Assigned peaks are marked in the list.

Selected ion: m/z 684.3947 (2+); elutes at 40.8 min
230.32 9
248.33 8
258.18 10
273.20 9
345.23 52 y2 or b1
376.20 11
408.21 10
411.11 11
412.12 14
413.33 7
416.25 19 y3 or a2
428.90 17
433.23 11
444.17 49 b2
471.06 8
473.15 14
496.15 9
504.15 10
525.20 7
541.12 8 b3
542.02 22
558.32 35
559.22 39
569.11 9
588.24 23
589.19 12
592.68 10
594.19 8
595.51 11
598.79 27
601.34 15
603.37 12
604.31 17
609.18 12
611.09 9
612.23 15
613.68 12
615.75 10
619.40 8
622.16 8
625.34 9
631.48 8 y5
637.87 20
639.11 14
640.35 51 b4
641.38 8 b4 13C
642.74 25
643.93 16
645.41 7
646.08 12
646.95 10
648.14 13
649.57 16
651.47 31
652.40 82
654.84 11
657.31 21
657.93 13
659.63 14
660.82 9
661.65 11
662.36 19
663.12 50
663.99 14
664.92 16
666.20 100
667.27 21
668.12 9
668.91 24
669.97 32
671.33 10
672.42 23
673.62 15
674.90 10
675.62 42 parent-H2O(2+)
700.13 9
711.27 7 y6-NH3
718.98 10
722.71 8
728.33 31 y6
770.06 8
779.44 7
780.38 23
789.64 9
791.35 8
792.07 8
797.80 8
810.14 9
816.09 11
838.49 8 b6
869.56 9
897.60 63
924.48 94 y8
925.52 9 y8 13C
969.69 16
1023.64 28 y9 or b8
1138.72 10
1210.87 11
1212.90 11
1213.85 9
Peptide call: (+229.16)-DVPVPTNAK(+42.01)R, confident
Mods: a TMT 6/10/11-plex tag on the N-terminus and acetylation on K9 | Explained intensity: 23% | Source protein: Protein TASOR 2 (TASOR2, Q5VWN6) | Protein positions: 428-437 | Protein's organism: Homo sapiens | Observed mass: 1366.775 Da | Order not fixed by the main ion series: D1-V2, N7-R10

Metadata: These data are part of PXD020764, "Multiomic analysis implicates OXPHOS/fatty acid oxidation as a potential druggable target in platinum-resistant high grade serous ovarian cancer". Source species: Homo sapiens. Conditions of this sample: material: cells; health: high grade serous ovarian cancer; extract: acetyl-lysine peptide enrichment (acetylome); multiplexed conditions: cell line pairs (platinum-sensitive and resistant), carboplatin 8 h, 24 h or vehicle, plus bridge channel. The digest was prepared with trypsin. Mass spectrometer: Orbitrap Fusion. Fragmentation method: CID. Expect fragment mass errors of up to 0.5 m/z.